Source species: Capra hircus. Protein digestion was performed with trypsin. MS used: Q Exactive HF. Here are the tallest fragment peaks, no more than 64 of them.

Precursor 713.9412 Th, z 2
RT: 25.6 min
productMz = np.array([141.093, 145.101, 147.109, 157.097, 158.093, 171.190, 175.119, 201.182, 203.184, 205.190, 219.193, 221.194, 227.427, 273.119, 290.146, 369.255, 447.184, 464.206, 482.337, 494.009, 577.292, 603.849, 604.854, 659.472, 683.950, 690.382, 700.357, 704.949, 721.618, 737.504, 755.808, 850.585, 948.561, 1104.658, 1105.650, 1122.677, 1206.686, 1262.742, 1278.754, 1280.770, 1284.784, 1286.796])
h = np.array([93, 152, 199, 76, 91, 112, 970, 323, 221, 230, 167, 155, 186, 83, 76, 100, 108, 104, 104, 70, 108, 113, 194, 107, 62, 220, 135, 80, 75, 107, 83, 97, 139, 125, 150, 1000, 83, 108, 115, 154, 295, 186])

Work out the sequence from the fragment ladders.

Taking the precursor at m/z 713.9412 with its charge of 2+, we get a neutral mass of 1425.868 Da.

Here is the y series, read from the C-terminus and starting from water plus a proton (19.018):
y1 175.119: +156.101 = R
y2 290.146: +115.027 = D
y4 464.206: +174.060 = a gap consistent with S + S
y5 577.292: +113.086 = L/I
y6 690.382: +113.090 = L/I
Beyond the last y ion, up to the whole peptide (MH+): 736.49 = K(+304.21) with the terminal +304.21

Reading the b ions from the N-terminus, with a proton (1.007) as the start:
b1 737.504: +736.497 = K(+304.21) with the terminal +304.21
b2 850.585: +113.081 = L/I

What the steps support is [iTRAQ8plex]-K[iTRAQ8plex]LL(174.060 Da)DR; they leave the rest open. L = Leu or Ile.

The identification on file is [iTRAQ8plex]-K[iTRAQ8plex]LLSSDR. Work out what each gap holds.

174.060 = SS (calculated 174.064)
Its calculated mass is 1425.876 Da, and the precursor gives 1425.868.

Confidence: 0.98
Fragment annotation:
| m/z | ion |
|---|---|
| 158.093 | y1-NH3 |
| 175.119 | y1 |
| 273.119 | y2-NH3 |
| 290.146 | y2 |
| 447.184 | y4-NH3 |
| 464.206 | y4 |
| 577.292 | y5 |
| 690.382 | y6 |
| 704.949 | precursor-H2O 2+ |
| 737.504 | b1 |
| 850.585 | b2 |